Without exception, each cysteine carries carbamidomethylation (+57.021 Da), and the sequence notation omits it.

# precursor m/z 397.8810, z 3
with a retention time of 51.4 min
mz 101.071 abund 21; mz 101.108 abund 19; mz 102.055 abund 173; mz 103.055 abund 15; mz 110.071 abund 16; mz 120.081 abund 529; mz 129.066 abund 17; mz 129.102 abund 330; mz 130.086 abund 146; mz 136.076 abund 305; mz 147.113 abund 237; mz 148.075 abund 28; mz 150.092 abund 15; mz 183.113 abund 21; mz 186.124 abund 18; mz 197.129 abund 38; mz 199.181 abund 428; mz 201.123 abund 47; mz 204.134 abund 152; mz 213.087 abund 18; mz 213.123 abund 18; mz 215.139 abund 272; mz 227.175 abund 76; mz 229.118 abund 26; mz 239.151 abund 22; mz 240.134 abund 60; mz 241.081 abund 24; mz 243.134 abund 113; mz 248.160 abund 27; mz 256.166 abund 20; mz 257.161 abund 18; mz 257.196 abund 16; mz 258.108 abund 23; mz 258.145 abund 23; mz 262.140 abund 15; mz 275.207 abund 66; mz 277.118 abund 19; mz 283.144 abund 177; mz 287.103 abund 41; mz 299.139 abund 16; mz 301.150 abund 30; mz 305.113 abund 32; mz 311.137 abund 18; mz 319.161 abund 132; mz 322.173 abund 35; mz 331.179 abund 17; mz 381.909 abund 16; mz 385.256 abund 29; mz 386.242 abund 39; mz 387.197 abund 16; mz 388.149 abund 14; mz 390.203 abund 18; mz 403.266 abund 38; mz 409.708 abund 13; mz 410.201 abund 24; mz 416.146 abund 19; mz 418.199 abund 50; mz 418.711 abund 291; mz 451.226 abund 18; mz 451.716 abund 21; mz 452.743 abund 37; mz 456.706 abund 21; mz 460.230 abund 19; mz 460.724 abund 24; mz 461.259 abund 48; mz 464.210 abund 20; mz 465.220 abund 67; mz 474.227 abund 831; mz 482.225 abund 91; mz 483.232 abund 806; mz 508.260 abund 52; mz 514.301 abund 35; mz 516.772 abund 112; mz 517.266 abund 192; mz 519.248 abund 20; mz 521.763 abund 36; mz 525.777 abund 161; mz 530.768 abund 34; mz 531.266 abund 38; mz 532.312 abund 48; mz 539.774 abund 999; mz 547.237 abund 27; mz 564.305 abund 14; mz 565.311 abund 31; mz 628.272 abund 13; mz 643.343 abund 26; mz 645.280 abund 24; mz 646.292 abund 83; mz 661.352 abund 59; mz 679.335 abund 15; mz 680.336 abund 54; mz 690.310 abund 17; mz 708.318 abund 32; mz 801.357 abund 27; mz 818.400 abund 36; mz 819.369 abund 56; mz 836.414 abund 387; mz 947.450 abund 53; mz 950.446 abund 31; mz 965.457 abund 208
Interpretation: LLQ[+0.9840]VGYTPDGK - 98%
Formula: C54H86N12O18
Theoretical neutral mass: 1190.6183 Da
Precursor mass error: +2.4 ppm
Explained intensity: 67%
Cleavages seen: 7 of 10
Source protein: Transient receptor potential cation channel subfamily V member 1 (TRPV1, Q8NER1)
Location: 726-736
Observed mass: 1190.621 Da
Fragment matches:
mz,ion
539.774,y10 2+
474.227,y9-H2O 2+
483.232,y9 2+
199.181,a2
836.414,y8
129.102,y1-H2O
136.076,Imm-Y
418.711,y8 2+
215.139,internal LQ[+0.9840]-CO
147.113,y1
965.457,y9
517.266,y5
204.134,y2
130.086,y1-NH3
319.161,y3
243.134,internal LQ[+0.9840]
227.175,b2
947.450,y9-H2O
201.123,internal Q[+0.9840]V-CO
531.266,y10-NH3 2+
818.400,y8-H2O
530.768,y10-H2O 2+
301.150,y3-H2O
229.118,internal Q[+0.9840]V
410.201,y8-NH3 2+
101.108,Imm-K
213.087,internal PD
186.124,y2-H2O
409.708,y8-H2O 2+

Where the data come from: Source organism: Homo sapiens. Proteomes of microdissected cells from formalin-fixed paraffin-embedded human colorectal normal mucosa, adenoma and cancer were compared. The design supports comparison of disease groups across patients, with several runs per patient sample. The sample: material: colorectal tissue, microdissected cells (FFPE); clinical group: adenoma. Digestion of the proteins employed trypsin. The spectra were recorded with HCD fragmentation.